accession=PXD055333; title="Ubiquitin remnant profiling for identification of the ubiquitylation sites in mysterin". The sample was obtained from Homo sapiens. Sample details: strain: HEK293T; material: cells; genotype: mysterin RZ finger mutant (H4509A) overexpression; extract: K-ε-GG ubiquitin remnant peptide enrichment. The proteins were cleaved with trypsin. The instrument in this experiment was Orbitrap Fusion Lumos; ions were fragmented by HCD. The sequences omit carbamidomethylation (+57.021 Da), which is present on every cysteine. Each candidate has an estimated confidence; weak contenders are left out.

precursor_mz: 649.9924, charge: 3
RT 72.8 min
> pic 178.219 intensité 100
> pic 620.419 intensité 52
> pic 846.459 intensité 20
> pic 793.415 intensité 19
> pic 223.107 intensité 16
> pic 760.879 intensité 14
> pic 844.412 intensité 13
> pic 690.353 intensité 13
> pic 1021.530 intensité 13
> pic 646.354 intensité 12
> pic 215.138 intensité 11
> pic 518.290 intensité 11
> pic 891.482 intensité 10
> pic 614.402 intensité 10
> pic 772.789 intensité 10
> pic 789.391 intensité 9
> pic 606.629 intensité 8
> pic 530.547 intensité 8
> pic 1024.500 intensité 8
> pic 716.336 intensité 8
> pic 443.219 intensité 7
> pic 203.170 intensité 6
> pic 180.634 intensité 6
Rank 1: LEQGPCK[+114.0429]DLFQELTR
Match confidence: good, 90%
Chemical formula: C83H134N24O28S | Mass error: +1.7 ppm | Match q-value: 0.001 | Protein: G protein-coupled receptor kinase 6 (GRK6, P43250) | Location: 133-147 | Organism: Homo sapiens
Peak assignments:
> pic 178.219 intensité 100 (unassigned)
> pic 620.419 intensité 52 (unassigned)
> pic 846.459 intensité 20 (unassigned)
> pic 793.415 intensité 19 (y6)
> pic 223.107 intensité 16 (unassigned)
> pic 760.879 intensité 14 (y11^2+)
> pic 844.412 intensité 13 (y13-H2O^2+)
> pic 690.353 intensité 13 (unassigned)
> pic 1021.530 intensité 13 (y8)
> pic 646.354 intensité 12 (y5)
> pic 215.138 intensité 11 (a2)
> pic 518.290 intensité 11 (y4)
> pic 891.482 intensité 10 (unassigned)
> pic 614.402 intensité 10 (unassigned)
> pic 772.789 intensité 10 (unassigned)
> pic 789.391 intensité 9 (y12^2+)
> pic 606.629 intensité 8 (unassigned)
> pic 530.547 intensité 8 (unassigned)
> pic 1024.500 intensité 8 (unassigned)
> pic 716.336 intensité 8 (unassigned)
> pic 443.219 intensité 7 (unassigned)
> pic 203.170 intensité 6 (unassigned)
> pic 180.634 intensité 6 (unassigned)